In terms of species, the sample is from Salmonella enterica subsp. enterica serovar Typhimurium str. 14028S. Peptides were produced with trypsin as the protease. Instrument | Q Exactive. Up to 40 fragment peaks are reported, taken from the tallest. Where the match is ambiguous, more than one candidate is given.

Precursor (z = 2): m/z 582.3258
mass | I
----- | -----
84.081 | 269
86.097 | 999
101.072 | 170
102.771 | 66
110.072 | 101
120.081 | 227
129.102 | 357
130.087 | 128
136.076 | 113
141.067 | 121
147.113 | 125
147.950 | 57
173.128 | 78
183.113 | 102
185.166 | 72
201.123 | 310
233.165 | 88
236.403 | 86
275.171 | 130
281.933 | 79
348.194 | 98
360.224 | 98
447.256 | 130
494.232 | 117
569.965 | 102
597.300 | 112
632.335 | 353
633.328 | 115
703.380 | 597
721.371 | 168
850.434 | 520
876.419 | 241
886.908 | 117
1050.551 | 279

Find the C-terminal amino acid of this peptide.
Lysine, written K.

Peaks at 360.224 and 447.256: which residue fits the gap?
The spacing comes out at 87.032. That corresponds to serine (S), residue mass 87.032.

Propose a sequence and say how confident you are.
ISIFAGQSGVGK, 99%

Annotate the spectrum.
84.081,immonium K-NH3
86.097,immonium L/I
101.072,immonium Q
120.081,immonium F
129.102,y1-H2O
130.087,y1-NH3
147.113,y1
173.128,a2
183.113,b2-H2O
201.123,b2
348.194,internal-SIF
360.224,y4
447.256,y5
632.335,y7
703.380,y8
850.434,y9
1050.551,y11

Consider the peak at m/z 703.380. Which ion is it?
What appears at m/z 703.380 is y8, namely the last 8 residues (AGQSGVGK), charge 1+.

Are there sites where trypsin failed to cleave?
No, none.

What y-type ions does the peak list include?
y1, y4, y5, y7, y8, y9 and y11.